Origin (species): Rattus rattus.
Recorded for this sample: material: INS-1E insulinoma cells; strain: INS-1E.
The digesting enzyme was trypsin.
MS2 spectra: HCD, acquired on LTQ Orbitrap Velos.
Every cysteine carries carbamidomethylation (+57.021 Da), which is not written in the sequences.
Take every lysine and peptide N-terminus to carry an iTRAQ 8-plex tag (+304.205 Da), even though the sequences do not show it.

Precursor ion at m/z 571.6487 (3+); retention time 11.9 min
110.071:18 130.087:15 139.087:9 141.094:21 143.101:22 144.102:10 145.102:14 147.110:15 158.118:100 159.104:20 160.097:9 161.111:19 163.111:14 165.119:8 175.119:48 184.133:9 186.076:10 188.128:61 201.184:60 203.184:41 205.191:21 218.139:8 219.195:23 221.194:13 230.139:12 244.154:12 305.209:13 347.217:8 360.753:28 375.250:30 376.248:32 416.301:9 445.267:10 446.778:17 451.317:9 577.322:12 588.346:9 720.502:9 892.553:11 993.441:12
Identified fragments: y1 at 175.119; cleaved tag at 305.209; y3(2+) at 360.753; b1 at 376.248; b2-H2O at 445.267; y5(2+) at 446.778; b3 at 577.322; y3 at 720.502; y5 at 892.553; b7 at 993.441
Assignment: ASNEDGDIKR (prob. 99%)
Modified residues: only the fixed ones
Share of listed intensity explained: 23%
Bond coverage: 5 of 9
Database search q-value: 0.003
From protein: SUMO-activating enzyme subunit 2 (Uba2, B1WC32)
Protein positions: 228-237
Precursor neutral mass: 1711.924 Da
Residues the ladder does not order: S2-N3, E4-D5, G6-D7, I8-K9